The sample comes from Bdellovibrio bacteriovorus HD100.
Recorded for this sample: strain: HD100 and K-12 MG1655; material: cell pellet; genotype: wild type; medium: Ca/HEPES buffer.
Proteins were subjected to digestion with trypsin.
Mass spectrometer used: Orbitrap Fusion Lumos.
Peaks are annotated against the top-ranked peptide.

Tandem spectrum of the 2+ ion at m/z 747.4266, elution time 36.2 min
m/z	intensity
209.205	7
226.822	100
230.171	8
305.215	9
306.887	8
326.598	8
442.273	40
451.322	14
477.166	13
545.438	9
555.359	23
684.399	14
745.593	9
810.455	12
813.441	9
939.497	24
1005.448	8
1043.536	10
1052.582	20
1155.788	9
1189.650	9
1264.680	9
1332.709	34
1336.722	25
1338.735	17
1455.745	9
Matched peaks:
m/z 442.273: b1
m/z 939.497: y5
m/z 555.359: b2
m/z 1052.582: y6
m/z 684.399: b3
m/z 451.322: y1
m/z 810.455: y4
m/z 1043.536: b6
m/z 305.215: cleaved tag
m/z 813.441: b4
Leading candidate: (+304.21)-HIEETEK(+304.21) (almost certain, 99%)
Theoretical neutral mass: 1492.8383 Da | Error: +0.3 ppm | Intensity explained: 38% | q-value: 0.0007 | Species: Bdellovibrio bacteriovorus | Order not fixed by the main ion series: T5-E6